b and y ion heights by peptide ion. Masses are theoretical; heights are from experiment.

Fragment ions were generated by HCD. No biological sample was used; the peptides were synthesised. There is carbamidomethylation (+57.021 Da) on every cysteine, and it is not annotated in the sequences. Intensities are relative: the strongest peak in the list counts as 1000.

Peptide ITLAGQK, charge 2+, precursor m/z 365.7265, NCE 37
147.113; 640 [y1]
215.139; 660 [b2]
275.171; 200 [y2]
332.193; 940 [y3]
403.230; 1000 [y4]
516.314; 330 [y5]
617.362; 240 [y6]

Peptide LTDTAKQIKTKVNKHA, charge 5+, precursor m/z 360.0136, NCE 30
227.114; 1000 [y2]
284.664; 60 [y5++]
348.711; 90 [y6++]
355.209; 100 [y3]
399.235; 230 [y7++]
432.270; 210 [y11+++]
455.949; 320 [y12+++]
463.283; 180 [y8++]
469.252; 190 [y4]
489.632; 560 [y13+++]
519.825; 160 [y9++]
527.974; 350 [y14+++]
568.320; 260 [y5]
583.854; 210 [y10++]
647.901; 350 [y11++]
683.420; 210 [y12++]
696.415; 160 [y6]
797.463; 270 [y7]
925.558; 80 [y8]
1038.642; 30 [y9]

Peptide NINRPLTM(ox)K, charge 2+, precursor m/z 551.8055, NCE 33
147.113; 470 [y1]
228.134; 340 [b2]
294.148; 300 [y2]
342.177; 40 [b3]
395.196; 220 [y3]
405.235; 70 [b7++]
438.242; 60 [y7++]
494.784; 210 [y8++]
498.278; 410 [b4]
595.331; 40 [b5]
605.333; 190 [y5]
708.415; 460 [b6]
761.434; 130 [y6]
809.463; 710 [b7]
875.477; 1000 [y7]
956.498; 200 [b8]

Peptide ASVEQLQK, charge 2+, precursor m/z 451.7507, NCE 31
147.113; 230 [y1]
159.076; 360 [b2]
258.145; 250 [b3]
275.171; 250 [y2]
372.716; 70 [y6++]
387.187; 30 [b4]
388.255; 260 [y3]
515.246; 10 [b5]
516.314; 300 [y4]
628.330; 140 [b6]
645.357; 1000 [y5]
744.425; 550 [y6]
831.457; 280 [y7]

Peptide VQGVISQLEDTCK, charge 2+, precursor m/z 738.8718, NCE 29
147.113; 30 [y1]
228.134; 700 [b2]
285.156; 700 [b3]
307.143; 90 [y2]
384.224; 300 [b4]
408.191; 150 [y3]
497.308; 60 [b5]
523.218; 200 [y4]
547.263; 20 [y9++]
584.340; 20 [b6]
652.261; 220 [y5]
689.338; 50 [y12++]
765.345; 220 [y6]
825.483; 20 [b8]
893.403; 120 [y7]
980.435; 910 [y8]
1093.519; 970 [y9]
1192.588; 110 [y10]
1249.609; 1000 [y11]

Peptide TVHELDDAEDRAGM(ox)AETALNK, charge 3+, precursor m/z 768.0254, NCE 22
147.113; 56 [y1]
201.123; 167 [b2]
261.156; 167 [y2]
338.182; 555 [b3]
467.225; 333 [b4]
546.325; 56 [y5]
580.309; 222 [b5]
589.303; 111 [y11++]
646.817; 222 [y12++]
695.336; 167 [b6]
746.857; 444 [y14++]
804.370; 278 [y15++]
810.363; 167 [b7]
861.884; 500 [y16++]
878.876; 111 [b16++]
918.426; 722 [y17++]
929.400; 56 [b17++]
964.918; 167 [b18++]
982.947; 1000 [y18++]
1010.443; 56 [b9]
1021.460; 167 [b19++]
1051.476; 500 [y19++]
1078.482; 56 [b20++]

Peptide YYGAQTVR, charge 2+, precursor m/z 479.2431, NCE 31
175.119; 60 [y1]
274.187; 20 [y2]
327.134; 50 [b2]
375.235; 40 [y3]
384.155; 40 [b3]
397.711; 20 [y7++]
503.294; 70 [y4]
574.331; 60 [y5]
631.352; 1000 [y6]
794.416; 210 [y7]

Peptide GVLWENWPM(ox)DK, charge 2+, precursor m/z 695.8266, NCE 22
147.113; 41 [y1]
157.097; 112 [b2]
262.140; 61 [y2]
270.181; 377 [b3]
409.175; 51 [y3]
456.261; 194 [b4]
506.228; 1000 [y4]
561.240; 521 [y8++]
585.303; 143 [b5]
617.782; 827 [y9++]
667.316; 20 [y10++]
692.307; 265 [y5]
699.346; 92 [b6]
806.350; 367 [y6]
885.425; 286 [b7]
935.393; 612 [y7]
1121.472; 551 [y8]
1129.514; 31 [b9]
1234.556; 112 [y9]
1244.541; 31 [b10]

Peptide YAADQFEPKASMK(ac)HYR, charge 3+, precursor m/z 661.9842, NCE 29
175.119; 40 [y1]
235.108; 330 [b2]
306.145; 40 [b3]
338.182; 30 [y2]
421.172; 40 [b4]
475.241; 40 [y3]
531.779; 30 [y8++]
580.306; 380 [y9++]
644.827; 50 [y10++]
645.347; 50 [y4]
718.361; 180 [y11++]
776.387; 30 [y5]
782.390; 160 [y12++]
839.904; 310 [y13++]
863.419; 90 [y6]
875.422; 1000 [y14++]
910.941; 480 [y15++]
934.456; 90 [y7]
1062.551; 10 [y8]
1159.604; 260 [y9]
1288.647; 30 [y10]

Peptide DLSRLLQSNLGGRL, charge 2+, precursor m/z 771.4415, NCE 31
132.102; 20 [y1]
229.118; 50 [b2]
288.203; 10 [y2]
316.150; 10 [b3]
345.224; 10 [y3]
402.246; 40 [y4]
472.251; 80 [b4]
514.280; 10 [b9++]
515.330; 20 [y5]
585.336; 30 [b5]
613.870; 20 [y11++]
629.373; 20 [y6]
657.386; 150 [y12++]
698.420; 50 [b6]
705.894; 210 [b13++]
713.928; 1000 [y13++]
716.405; 90 [y7]
826.478; 50 [b7]
844.464; 90 [y8]
913.510; 20 [b8]
957.548; 90 [y9]
1027.553; 40 [b9]
1070.632; 90 [y10]
1140.637; 30 [b10]
1197.659; 30 [b11]
1254.680; 10 [b12]

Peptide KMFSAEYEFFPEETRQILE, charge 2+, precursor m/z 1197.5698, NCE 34
260.143; 100 [b2]
407.211; 100 [b3]
565.280; 90 [b5]
694.323; 140 [b6]
759.436; 280 [y6]
857.386; 80 [b7]
888.479; 90 [y7]
986.429; 120 [b8]
1010.959; 90 [b16++]
1114.574; 1000 [y9]
1133.497; 90 [b9]
1261.642; 320 [y10]
1280.566; 70 [b10]
1408.711; 240 [y11]
1537.753; 110 [y12]

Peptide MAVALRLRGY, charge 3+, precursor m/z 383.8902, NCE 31
182.081; 30 [y1]
203.085; 30 [b2]
239.103; 10 [y2]
389.240; 20 [y6++]
424.759; 110 [y7++]
474.293; 430 [y8++]
508.288; 30 [y4]
509.811; 1000 [y9++]

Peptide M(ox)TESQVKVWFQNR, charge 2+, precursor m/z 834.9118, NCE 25
564.289; 500 [y4]
646.349; 250 [y10++]
692.292; 500 [b6]
750.368; 1000 [y5]
849.437; 750 [y6]
919.455; 500 [b8]
977.532; 750 [y7]
1076.600; 500 [y8]